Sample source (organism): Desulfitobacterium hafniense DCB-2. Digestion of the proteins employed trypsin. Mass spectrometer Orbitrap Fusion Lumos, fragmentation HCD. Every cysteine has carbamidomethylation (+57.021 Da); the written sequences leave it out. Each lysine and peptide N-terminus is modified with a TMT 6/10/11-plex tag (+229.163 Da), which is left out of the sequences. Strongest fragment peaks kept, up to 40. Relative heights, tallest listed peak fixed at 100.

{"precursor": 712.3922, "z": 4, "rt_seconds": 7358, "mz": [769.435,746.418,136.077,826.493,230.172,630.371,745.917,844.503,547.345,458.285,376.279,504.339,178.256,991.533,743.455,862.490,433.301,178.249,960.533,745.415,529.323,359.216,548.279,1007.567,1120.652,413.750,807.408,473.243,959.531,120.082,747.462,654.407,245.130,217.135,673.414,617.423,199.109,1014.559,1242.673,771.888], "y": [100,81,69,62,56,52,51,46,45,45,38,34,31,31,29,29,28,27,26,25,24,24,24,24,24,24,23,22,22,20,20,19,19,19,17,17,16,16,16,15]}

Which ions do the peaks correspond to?
376.28 y1 +K
547.35 y3 +GN
747.46 y5 +SL
862.49 y6 +D
991.53 y7 +E
771.89 y12^2
807.41 y13^2 +A
529.32 b3 +GIE
630.37 b4 +T
743.46 b5 +I
844.50 b6 +T
1007.57 b7 +Y
1120.65 b8 +L
826.49 b6-H2O
136.08 Y immonium
230.17 whole tag

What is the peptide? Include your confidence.
1) GIETITYLIAGEIDHEDSLGNK (confident)

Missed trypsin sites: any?
Count: 0.